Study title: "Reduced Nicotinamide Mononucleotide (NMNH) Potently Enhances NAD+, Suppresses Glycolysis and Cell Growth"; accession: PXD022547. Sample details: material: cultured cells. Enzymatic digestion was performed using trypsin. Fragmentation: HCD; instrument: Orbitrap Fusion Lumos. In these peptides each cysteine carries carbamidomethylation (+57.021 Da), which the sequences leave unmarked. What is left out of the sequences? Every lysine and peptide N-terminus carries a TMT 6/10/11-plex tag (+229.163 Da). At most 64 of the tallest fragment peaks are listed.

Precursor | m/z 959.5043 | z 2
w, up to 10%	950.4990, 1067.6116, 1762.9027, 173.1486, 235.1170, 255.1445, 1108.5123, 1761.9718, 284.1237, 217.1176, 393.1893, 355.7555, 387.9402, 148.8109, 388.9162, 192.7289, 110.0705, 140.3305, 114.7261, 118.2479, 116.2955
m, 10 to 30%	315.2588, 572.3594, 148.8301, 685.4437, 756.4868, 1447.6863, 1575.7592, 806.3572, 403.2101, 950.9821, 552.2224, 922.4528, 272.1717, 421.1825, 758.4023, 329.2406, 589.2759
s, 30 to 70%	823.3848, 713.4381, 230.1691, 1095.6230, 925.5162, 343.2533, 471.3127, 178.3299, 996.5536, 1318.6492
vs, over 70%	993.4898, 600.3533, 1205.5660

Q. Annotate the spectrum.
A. 272.1717 y2 +PR, 403.2101 y3 +M, 589.2759 y5 +GE, 823.3848 y7 +PH, 922.4528 y8 +V, 993.4898 y9 +A, 1108.5123 y10 +D, 1205.5660 y11 +P, 1318.6492 y12 +L, 1447.6863 y13 +E, 1575.7592 y14 +Q, 343.2533 b1 +L, 471.3127 b2 +Q, 600.3533 b3 +E, 713.4381 b4 +L, 925.5162 b6 +PD, 996.5536 b7 +A, 1095.6230 b8 +V, 758.4023 b12(2+), 255.1445 y2-17, 806.3572 y7-17, 315.2588 a1, 572.3594 a3, 685.4437 a4, 950.4990 parent-18(2+), 950.9821 parent-17(2+), 235.1170 internal PH, 284.1237 internal PDA, 421.1825 internal PHGE, 552.2224 internal PHGEM, 110.0705 imm H, 230.1691 intact tag

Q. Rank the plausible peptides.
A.
1. LQELPDAVPHGEMPR (0.99)

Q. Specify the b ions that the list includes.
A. b1, b2, b3, b4, b6, b7, b8 and b12.